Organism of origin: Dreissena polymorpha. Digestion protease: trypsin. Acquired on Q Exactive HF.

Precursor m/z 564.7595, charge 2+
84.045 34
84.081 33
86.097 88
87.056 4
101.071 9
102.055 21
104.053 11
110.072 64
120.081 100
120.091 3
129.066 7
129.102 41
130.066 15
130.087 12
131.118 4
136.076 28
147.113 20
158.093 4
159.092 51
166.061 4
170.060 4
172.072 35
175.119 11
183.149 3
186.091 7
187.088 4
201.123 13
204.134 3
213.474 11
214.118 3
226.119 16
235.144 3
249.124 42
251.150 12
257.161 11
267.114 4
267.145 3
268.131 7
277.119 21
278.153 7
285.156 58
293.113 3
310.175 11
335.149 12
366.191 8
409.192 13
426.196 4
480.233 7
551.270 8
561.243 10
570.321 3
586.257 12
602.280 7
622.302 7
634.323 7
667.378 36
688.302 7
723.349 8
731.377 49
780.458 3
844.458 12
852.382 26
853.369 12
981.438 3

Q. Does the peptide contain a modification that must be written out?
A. No modification to report.

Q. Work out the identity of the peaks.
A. 147.11 = y1+ +K, 278.15 = y2+ +M, 409.19 = y3+ +M, 480.23 = y4+ +A, 551.27 = y5+ +A, 622.30 = y6+ +A, 723.35 = y7+ +T, 852.38 = y8+ +E, 981.44 = y9+ +E, 277.12 = b2+ +FE, 129.10 = y1-H2O+, 130.09 = y1-NH3+, 249.12 = a2+, 214.12 = internal AAA, 84.05 = E-H2O immonium, 84.08 = K-NH3 immonium, 102.06 = E immonium, 104.05 = M immonium, 120.08 = F immonium

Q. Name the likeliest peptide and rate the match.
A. FEETAAAMMK
Probability: 99%
Probably co-isolated: NGILPPVM[Oxidation]SGK, 2+, precursor 564.81. Ions: 172.07 = b2+, 204.13 = y2+, 285.16 = b3+, 634.32 = y6+, 731.38 = y7+, 844.46 = y8+